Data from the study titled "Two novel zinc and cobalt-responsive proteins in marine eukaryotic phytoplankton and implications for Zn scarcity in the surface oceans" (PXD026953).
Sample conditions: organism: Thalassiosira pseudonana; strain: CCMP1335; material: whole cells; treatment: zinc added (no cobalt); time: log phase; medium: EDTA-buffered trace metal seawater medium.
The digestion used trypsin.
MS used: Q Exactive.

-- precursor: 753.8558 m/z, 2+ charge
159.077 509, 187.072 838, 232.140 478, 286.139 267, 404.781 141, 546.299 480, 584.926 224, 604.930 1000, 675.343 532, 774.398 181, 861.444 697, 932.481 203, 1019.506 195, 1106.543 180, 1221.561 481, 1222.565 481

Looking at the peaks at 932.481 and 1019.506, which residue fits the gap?
Delta = 87.025; match: serine (S) (residue mass 87.032).

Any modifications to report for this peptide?
No, there is none to report.

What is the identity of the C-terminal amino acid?
Arginine, R.

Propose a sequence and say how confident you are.
1. DAVDSSASVESQVGR - 0.99

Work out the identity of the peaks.
  159.077 a2
  187.072 b2
  232.140 y2
  286.139 b3
  546.299 y5
  675.343 y6
  774.398 y7
  861.444 y8
  932.481 y9
  1019.506 y10
  1106.543 y11
  1221.561 y12
  1222.565 y12 M+1

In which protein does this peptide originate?
Ascorbate peroxidase (THAPSDRAFT_38724, B8CFA9, Thalassiosira pseudonana), residues 117 to 131.

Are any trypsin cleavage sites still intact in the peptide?
No missed cleavages.

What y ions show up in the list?
y2, y5, y6, y7, y8, y9, y10, y11 and y12.